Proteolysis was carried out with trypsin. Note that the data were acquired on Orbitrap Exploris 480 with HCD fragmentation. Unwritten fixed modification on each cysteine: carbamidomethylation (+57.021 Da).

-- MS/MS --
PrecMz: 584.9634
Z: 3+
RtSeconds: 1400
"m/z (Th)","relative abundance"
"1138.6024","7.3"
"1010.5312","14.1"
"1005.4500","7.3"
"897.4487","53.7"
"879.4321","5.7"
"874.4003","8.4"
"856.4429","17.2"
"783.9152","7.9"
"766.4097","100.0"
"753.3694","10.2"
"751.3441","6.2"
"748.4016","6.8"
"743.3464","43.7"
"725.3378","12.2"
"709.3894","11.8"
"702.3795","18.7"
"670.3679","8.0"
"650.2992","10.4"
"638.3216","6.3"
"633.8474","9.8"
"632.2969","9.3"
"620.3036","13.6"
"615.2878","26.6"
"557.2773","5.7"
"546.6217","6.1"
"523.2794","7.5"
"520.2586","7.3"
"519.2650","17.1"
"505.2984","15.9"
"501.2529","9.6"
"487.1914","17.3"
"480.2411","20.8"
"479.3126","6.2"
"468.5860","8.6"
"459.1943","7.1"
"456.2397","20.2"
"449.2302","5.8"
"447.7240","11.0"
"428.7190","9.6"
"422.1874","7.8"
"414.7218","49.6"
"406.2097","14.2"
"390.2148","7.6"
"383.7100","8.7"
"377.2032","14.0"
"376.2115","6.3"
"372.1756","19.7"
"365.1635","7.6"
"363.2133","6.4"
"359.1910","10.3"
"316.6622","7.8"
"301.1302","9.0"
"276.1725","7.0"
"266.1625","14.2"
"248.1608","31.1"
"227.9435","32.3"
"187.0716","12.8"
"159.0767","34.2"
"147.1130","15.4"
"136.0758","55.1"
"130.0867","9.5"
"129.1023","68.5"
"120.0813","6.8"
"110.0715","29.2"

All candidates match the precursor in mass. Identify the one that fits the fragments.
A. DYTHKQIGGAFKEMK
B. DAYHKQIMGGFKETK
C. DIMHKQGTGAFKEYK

Pick B, DAYHKQIMGGFKETK. The matched b and y ions number 2 for A, 22 for B and 3 for C.

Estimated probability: 0.99
Fragment annotation:
- 147.11: y(1)
- 248.16: y(2)
- 377.20: y(3)
- 505.30: y(4)
- 709.39: y(6)
- 766.41: y(7)
- 383.71: y(7)++
- 897.45: y(8)
- 449.23: y(8)++
- 1010.53: y(9)
- 1138.60: y(10)
- 633.85: y(11)++
- 702.38: y(12)++
- 468.59: y(12)+++
- 783.92: y(13)++
- 546.62: y(14)+++
- 187.07: b(2)
- 487.19: b(4)
- 615.29: b(5)
- 743.35: b(6)
- 372.18: b(6)++
- 856.44: b(7)
- 428.72: b(7)++
- 753.37: b(13)++
- 129.10: y(1)-H2O
- 130.09: y(1)-NH3
- 359.19: y(3)-H2O
- 748.40: y(7)-H2O
- 879.43: y(8)-H2O
- 725.34: b(6)-H2O
- 159.08: a(2)
- 266.16: internal-HK
- 276.17: internal-FK
- 301.13: internal-YH
- 390.21: internal-GGFK
- 110.07: imm H
- 120.08: imm F
- 136.08: imm Y